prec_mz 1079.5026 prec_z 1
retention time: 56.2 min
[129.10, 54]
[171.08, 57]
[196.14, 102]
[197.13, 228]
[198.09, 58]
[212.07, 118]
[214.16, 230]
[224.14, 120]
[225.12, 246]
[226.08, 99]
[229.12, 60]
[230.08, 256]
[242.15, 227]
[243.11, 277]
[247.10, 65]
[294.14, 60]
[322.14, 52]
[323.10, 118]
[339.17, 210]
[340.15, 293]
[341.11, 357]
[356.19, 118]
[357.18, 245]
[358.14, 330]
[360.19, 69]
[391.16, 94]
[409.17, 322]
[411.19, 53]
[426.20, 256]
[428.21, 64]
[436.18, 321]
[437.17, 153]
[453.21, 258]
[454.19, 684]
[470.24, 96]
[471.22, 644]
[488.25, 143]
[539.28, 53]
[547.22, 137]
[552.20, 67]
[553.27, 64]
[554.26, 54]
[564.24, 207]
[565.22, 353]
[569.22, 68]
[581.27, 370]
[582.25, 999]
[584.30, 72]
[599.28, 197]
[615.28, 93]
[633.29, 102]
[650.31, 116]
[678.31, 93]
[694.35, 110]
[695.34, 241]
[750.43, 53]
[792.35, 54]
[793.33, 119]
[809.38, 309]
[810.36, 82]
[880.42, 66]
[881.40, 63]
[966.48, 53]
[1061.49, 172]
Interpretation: QLDNQLDAY [99%]
Modifications: none
Calculated monoisotopic mass: 1078.4931 Da
Precursor error: +2.1 ppm
Backbone bonds with an ion: 4 of 8
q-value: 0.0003
Protein: Chromatin target of PRMT1 protein (CHTOP, Q9Y3Y2)
Protein positions: 215-223
Protein's organism: Homo sapiens
Neutral mass: 1078.495 Da
Fragment assignments:
[129.10, 54] [unassigned]
[171.08, 57] [unassigned]
[196.14, 102] [unassigned]
[197.13, 228] [unassigned]
[198.09, 58] [unassigned]
[212.07, 118] [unassigned]
[214.16, 230] [a(2)+]
[224.14, 120] [unassigned]
[225.12, 246] [unassigned]
[226.08, 99] [unassigned]
[229.12, 60] [int. LD]
[230.08, 256] [int. DN]
[242.15, 227] [b(2)+]
[243.11, 277] [int. NQ]
[247.10, 65] [unassigned]
[294.14, 60] [unassigned]
[322.14, 52] [unassigned]
[323.10, 118] [unassigned]
[339.17, 210] [unassigned]
[340.15, 293] [unassigned]
[341.11, 357] [unassigned]
[356.19, 118] [int. NQL]
[357.18, 245] [b(3)+]
[358.14, 330] [int. DNQ]
[360.19, 69] [unassigned]
[391.16, 94] [unassigned]
[409.17, 322] [unassigned]
[411.19, 53] [unassigned]
[426.20, 256] [unassigned]
[428.21, 64] [int. QLDA]
[436.18, 321] [unassigned]
[437.17, 153] [unassigned]
[453.21, 258] [b(4)-H2O+]
[454.19, 684] [b(4)-NH3+]
[470.24, 96] [unassigned]
[471.22, 644] [b(4)+]
[488.25, 143] [unassigned]
[539.28, 53] [unassigned]
[547.22, 137] [unassigned]
[552.20, 67] [unassigned]
[553.27, 64] [unassigned]
[554.26, 54] [unassigned]
[564.24, 207] [unassigned]
[565.22, 353] [unassigned]
[569.22, 68] [unassigned]
[581.27, 370] [b(5)-H2O+]
[582.25, 999] [b(5)-NH3+]
[584.30, 72] [unassigned]
[599.28, 197] [b(5)+]
[615.28, 93] [unassigned]
[633.29, 102] [unassigned]
[650.31, 116] [unassigned]
[678.31, 93] [unassigned]
[694.35, 110] [b(6)-H2O+]
[695.34, 241] [b(6)-NH3+]
[750.43, 53] [unassigned]
[792.35, 54] [unassigned]
[793.33, 119] [unassigned]
[809.38, 309] [b(7)-H2O+]
[810.36, 82] [b(7)-NH3+]
[880.42, 66] [b(8)-H2O+]
[881.40, 63] [b(8)-NH3+]
[966.48, 53] [unassigned]
[1061.49, 172] [precursor-H2O+]

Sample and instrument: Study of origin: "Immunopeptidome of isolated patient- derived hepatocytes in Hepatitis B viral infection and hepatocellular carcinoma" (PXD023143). The sample was sourced from Homo sapiens. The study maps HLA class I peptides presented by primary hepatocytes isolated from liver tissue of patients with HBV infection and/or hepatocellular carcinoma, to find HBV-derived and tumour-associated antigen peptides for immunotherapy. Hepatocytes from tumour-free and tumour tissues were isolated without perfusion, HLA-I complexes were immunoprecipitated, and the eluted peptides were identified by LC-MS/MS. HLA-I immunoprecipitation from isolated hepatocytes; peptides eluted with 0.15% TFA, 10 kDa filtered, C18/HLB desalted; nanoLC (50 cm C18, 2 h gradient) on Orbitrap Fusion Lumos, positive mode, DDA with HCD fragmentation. The sample: extract: HLA-I bound peptides (immunoprecipitation). No enzymatic digestion preceded the measurement of these peptides. Run on Orbitrap Fusion Lumos, fragmented with HCD.